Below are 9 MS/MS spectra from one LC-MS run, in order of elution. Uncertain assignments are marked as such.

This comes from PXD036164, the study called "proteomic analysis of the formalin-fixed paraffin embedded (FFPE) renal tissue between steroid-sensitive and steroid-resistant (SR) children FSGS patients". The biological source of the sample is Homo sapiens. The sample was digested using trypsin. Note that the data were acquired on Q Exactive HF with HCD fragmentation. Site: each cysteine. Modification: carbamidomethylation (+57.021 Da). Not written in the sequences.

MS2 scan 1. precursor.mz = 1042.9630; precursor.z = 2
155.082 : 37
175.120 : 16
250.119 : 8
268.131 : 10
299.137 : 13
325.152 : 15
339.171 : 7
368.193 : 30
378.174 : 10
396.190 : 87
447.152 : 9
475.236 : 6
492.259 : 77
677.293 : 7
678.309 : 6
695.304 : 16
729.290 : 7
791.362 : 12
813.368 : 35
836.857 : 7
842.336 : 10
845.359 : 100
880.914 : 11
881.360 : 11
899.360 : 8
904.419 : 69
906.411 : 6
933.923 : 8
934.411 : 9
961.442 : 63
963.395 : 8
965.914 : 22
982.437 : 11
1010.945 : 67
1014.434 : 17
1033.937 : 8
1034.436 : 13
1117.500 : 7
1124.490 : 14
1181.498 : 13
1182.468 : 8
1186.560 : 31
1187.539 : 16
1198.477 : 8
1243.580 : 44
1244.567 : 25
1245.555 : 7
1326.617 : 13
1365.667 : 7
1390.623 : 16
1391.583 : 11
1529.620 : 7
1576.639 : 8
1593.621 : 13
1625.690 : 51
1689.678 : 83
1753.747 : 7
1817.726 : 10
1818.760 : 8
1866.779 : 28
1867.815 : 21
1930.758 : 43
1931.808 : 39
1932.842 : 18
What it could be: {"GPP(+15.99)GAP(+15.99)GEM(+15.99)GPQGP(+15.99)P(+15.99)GEP(+15.99)GFR": "75%"}
Observed mass: 2083.911 Da
Peak labels: {"845.359": "y16^2+", "396.190": "b5", "1689.678": "b18-NH3", "492.259": "y4", "904.419": "y8", "961.442": "y9", "1243.580": "y12", "155.082": "b2", "813.368": "y16-CH4SO^2+", "1186.560": "y11", "368.193": "a5", "965.914": "y19^2+", "1014.434": "y20^2+", "695.304": "b8", "175.120": "y1", "1390.623": "y13", "325.152": "b4", "1124.490": "b12", "1326.617": "y13-CH4SO", "1034.436": "parent-NH3^2+", "299.137": "QGP(+15.99) internal", "1181.498": "b13", "791.362": "y7", "881.360": "b10-H2O", "268.131": "b3", "842.336": "b9", "378.174": "b5-H2O", "1033.937": "parent-H2O^2+", "250.119": "b3-H2O", "899.360": "b10", "933.923": "y19-CH4SO^2+", "836.857": "y16-NH3^2+", "1117.500": "b13-CH4SO", "677.293": "b8-H2O", "339.171": "PP(+15.99)GA internal", "475.236": "y4-NH3", "678.309": "y6"}

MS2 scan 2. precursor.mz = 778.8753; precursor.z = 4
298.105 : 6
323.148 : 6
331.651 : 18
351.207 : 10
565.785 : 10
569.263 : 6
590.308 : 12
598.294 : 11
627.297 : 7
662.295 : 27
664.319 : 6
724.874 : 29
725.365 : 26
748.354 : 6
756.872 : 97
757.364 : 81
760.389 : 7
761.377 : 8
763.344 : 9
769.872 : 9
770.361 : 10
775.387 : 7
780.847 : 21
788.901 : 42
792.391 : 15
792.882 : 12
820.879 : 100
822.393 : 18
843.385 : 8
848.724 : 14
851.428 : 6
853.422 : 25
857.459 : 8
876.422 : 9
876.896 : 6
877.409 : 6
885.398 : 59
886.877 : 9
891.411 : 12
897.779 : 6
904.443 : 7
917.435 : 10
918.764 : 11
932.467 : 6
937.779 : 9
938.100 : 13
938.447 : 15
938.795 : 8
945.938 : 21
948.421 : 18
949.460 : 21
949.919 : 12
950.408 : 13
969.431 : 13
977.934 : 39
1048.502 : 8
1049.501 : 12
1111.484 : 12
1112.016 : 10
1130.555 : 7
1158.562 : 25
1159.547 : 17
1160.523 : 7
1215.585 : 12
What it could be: {"GDEGPIGHQGPIGQEGAP(+15.99)GRPGSP(+15.99)GLP(+15.99)GM(+15.99)P(+15.99)GR": "10%", "GDEGPIGHQGPIGQEGAP(+15.99)GRP(+15.99)GSPGLP(+15.99)GM(+15.99)P(+15.99)GR": "10%", "GDEGPIGHQGPIGQEGAPGRP(+15.99)GSP(+15.99)GLP(+15.99)GM(+15.99)P(+15.99)GR": "10%"}
Same sequence; the site is what is uncertain.
Observed mass: 3111.472 Da
Peak labels (top candidate): {"820.879": "y17^2+", "756.872": "y15^2+", "788.901": "y17-CH4SO^2+", "724.874": "y15-CH4SO^2+", "662.295": "y6", "1158.562": "b12", "949.460": "y19^2+", "948.421": "b10", "331.651": "y6^2+", "792.391": "y16^2+", "848.724": "y26^3+", "969.431": "y20-NH3^2+", "1215.585": "b13", "891.411": "b9", "590.308": "PIGHQG internal", "598.294": "y6-CH4SO", "937.779": "y29^3+", "763.344": "b8", "876.422": "y18-H2O^2+", "1160.523": "b25-H2O^2+", "775.387": "y7", "760.389": "y16-CH4SO^2+", "748.354": "y15-NH3^2+", "876.896": "b19-H2O^2+", "569.263": "b6", "323.148": "GHQ internal", "877.409": "b19-NH3^2+"}

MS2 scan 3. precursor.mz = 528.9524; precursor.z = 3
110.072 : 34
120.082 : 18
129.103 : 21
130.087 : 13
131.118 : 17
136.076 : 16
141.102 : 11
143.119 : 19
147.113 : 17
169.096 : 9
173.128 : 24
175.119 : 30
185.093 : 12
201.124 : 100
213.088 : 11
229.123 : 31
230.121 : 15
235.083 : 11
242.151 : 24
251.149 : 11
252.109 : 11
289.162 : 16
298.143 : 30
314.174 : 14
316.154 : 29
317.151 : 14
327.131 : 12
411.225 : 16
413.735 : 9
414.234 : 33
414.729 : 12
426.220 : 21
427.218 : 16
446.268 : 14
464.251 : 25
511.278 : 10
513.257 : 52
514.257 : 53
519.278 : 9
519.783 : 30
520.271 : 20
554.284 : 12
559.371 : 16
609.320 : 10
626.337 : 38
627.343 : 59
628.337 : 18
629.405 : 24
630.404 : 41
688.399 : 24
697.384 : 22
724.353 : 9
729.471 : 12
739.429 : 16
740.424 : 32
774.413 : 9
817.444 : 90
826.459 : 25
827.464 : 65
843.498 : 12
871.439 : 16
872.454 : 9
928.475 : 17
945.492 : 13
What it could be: {"NHLLHVFDEYK(+14.02)R": "25%", "NHLLHVFDE(+14.02)YKR": "10%", "NHLLHVFD(+14.02)EYKR": "5%"}
Same sequence; the site is what is uncertain.
Observed mass: 1583.835 Da
Peak labels (top candidate): {"110.072": "Imm-H", "175.119": "y1", "697.384": "b6-NH3", "120.082": "Imm-F", "871.439": "y6", "136.076": "Imm-Y", "427.218": "y6-H2O^2+", "554.284": "y8^2+", "252.109": "b2", "235.083": "b2-NH3", "724.353": "y5"}

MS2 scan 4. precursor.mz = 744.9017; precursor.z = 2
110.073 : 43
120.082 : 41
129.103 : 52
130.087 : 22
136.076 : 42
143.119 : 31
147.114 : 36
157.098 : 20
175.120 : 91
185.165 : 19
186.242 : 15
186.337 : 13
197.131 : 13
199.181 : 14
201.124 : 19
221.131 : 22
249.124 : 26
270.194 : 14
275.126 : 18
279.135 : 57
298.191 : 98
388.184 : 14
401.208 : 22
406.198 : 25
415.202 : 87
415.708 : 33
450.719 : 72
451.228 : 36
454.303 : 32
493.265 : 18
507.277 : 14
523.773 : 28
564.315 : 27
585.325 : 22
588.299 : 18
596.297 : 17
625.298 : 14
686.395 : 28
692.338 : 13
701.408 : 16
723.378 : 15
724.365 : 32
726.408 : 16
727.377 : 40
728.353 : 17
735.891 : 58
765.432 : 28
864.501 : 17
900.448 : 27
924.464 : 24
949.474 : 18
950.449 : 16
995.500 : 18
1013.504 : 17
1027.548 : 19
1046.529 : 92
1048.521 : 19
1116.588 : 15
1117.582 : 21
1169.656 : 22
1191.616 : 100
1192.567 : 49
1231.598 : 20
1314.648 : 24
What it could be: {"(+27.99)-LRPVAAEVYGTER": "30%"}
Observed mass: 1487.789 Da
Peak labels: {"1191.616": "y11", "298.191": "b2", "175.120": "y1", "735.891": "parent-H2O^2+", "136.076": "Imm-Y", "724.365": "y6", "765.432": "b7", "924.464": "y8", "1314.648": "b12", "1027.548": "b9", "995.500": "y9", "864.501": "b8", "596.297": "y11^2+", "388.184": "y3-NH3", "625.298": "y5", "270.194": "a2"}

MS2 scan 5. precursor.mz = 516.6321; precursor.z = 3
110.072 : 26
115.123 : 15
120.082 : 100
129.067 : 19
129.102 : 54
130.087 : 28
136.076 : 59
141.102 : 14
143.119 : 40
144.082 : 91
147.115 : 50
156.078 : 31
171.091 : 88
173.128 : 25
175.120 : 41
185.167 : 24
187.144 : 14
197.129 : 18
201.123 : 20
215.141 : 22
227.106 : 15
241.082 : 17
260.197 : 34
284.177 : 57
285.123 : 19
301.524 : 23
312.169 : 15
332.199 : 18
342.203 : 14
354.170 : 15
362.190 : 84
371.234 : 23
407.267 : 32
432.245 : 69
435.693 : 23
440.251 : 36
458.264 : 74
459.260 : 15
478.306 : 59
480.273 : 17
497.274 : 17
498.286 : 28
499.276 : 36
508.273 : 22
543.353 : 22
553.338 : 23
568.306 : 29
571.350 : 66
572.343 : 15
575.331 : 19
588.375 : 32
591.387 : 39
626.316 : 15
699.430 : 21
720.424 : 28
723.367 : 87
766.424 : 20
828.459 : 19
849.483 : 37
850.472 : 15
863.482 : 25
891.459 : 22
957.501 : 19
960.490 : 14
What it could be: {"K(+14.02)VESLQEEIAFLK": "85%"}
Precursor error: +8.9 ppm
Observed mass: 1546.874 Da
Peak labels: {"120.082": "Imm-F", "458.264": "b4", "571.350": "b5", "478.306": "y4", "129.102": "y1-H2O", "147.115": "y1", "591.387": "y5", "849.483": "y7", "440.251": "b4-H2O", "260.197": "y2", "407.267": "y3", "720.424": "y6", "130.087": "y1-NH3", "371.234": "b3", "553.338": "b5-H2O", "543.353": "a5", "828.459": "b7", "957.501": "b8", "332.199": "IAF internal", "480.273": "y8-H2O^2+", "115.123": "a1", "960.490": "y8-NH3"}

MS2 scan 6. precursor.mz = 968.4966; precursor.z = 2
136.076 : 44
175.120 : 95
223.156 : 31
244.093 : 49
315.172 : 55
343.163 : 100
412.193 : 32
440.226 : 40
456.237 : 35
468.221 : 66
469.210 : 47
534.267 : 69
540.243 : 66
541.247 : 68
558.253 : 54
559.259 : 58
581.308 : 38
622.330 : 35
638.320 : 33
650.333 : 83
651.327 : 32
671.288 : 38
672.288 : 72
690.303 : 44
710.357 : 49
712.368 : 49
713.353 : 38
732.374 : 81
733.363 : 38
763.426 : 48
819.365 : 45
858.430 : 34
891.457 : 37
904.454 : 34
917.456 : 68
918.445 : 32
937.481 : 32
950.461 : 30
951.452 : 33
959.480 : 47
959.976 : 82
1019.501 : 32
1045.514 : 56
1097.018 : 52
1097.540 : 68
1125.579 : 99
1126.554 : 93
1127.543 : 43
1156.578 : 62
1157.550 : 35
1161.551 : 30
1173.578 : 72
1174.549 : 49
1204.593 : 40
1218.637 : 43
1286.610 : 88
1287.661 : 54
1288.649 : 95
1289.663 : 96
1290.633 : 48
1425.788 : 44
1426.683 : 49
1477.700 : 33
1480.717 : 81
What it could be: {"(+27.99)-TNVLGHLQQGGAPTPFDR": "65%", "T(+27.99)NVLGHLQQGGAPTPFDR": "15%"}
Same sequence; the site is what is uncertain.
Observed mass: 1934.979 Da
Peak labels (top candidate): {"343.163": "b3", "175.120": "y1", "650.333": "b6", "959.976": "parent-NH3^2+", "1480.717": "y14", "732.374": "y6", "1173.578": "y11", "534.267": "y4", "917.456": "y9", "1045.514": "y10", "315.172": "a3", "244.093": "b2", "712.368": "y13^2+", "959.480": "parent-H2O^2+", "1204.593": "b12", "891.457": "b8", "622.330": "a6", "456.237": "b4", "651.327": "b13^2+"}

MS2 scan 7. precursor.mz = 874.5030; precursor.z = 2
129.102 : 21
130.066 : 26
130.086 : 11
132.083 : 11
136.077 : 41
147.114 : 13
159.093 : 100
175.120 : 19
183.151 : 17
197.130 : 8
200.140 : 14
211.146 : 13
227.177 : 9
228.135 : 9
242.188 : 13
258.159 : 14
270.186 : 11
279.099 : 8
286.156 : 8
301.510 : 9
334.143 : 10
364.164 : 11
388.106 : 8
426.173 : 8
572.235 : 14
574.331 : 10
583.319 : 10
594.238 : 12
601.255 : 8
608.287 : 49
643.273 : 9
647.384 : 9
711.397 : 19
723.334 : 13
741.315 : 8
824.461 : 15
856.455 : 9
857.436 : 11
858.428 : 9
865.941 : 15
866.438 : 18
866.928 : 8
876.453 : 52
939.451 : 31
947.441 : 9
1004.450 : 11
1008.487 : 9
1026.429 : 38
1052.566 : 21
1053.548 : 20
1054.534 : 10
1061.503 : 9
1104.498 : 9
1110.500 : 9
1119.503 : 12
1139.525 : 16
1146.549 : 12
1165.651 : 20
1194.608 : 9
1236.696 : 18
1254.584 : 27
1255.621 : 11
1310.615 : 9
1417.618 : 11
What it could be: {"K(+27.99)LNQALLDLHALGSAR": "50%"}
Observed mass: 1746.991 Da
Peak labels: {"129.102": "a1", "1052.566": "y10", "1165.651": "y11", "711.397": "y7", "175.120": "y1", "1236.696": "y12", "824.461": "y8", "242.188": "a2", "270.186": "b2", "574.331": "y6", "583.319": "b5"}

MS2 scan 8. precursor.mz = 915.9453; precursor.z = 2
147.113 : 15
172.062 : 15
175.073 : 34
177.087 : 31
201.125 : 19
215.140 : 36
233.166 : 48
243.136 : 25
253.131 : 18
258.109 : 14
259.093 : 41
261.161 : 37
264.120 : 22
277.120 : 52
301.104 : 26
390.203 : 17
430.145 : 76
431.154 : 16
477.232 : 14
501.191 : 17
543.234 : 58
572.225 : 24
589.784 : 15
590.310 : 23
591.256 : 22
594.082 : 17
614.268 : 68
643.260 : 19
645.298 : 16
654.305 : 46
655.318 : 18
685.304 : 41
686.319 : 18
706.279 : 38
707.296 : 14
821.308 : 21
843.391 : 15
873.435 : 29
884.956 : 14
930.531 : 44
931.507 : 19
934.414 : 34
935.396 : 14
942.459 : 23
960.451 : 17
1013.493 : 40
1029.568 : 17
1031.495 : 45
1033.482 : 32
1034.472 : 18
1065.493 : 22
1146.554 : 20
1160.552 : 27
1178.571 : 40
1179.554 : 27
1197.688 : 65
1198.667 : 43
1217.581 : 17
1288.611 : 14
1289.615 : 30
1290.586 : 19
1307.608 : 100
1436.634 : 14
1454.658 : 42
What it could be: {"ELTEEK(+14.02)ESAFEFLSSA": "45%", "ELTEEKE(+14.02)SAFEFLSSA": "15%", "ELTE(+14.02)EKESAFEFLSSA": "10%", "ELTEE(+14.02)KESAFEFLSSA": "10%"}
Same sequence; the site is what is uncertain.
Observed mass: 1829.876 Da
Peak labels (top candidate): {"1307.608": "b11", "654.305": "b11^2+", "1031.495": "b9", "1454.658": "b12", "1178.571": "b10", "1013.493": "b9-H2O", "215.140": "a2", "177.087": "y2", "1289.615": "b11-H2O", "873.435": "b7", "1160.552": "b10-H2O", "243.136": "b2", "942.459": "b8-H2O", "264.120": "y3", "1290.586": "b11-NH3", "390.203": "EFL internal", "960.451": "b8", "645.298": "b11-H2O^2+", "589.784": "b10^2+", "477.232": "EFLS internal"}

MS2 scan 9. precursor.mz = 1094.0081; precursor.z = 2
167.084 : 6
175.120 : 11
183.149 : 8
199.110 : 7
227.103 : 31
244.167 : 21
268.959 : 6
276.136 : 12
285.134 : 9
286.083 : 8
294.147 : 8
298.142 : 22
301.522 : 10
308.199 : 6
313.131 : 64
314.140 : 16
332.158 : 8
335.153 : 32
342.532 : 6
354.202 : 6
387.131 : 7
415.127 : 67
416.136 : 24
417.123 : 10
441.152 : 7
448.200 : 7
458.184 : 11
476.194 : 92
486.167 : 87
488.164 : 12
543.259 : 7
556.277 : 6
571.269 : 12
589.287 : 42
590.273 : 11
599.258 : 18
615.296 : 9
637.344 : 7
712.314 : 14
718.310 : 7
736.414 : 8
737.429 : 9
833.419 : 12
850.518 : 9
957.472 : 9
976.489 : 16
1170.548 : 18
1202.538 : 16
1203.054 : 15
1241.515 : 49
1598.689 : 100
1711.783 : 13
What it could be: {"(+27.99)-FHYLPFLPSTEDVYDCR": "35%"}
Observed mass: 2186.002 Da
Peak labels: {"1598.689": "y13", "476.194": "b3", "313.131": "b2", "1241.515": "y10", "589.287": "b4", "335.153": "y2", "712.314": "y5", "1711.783": "y14", "571.269": "b4-H2O", "458.184": "b3-H2O", "175.120": "y1", "285.134": "a2", "448.200": "a3"}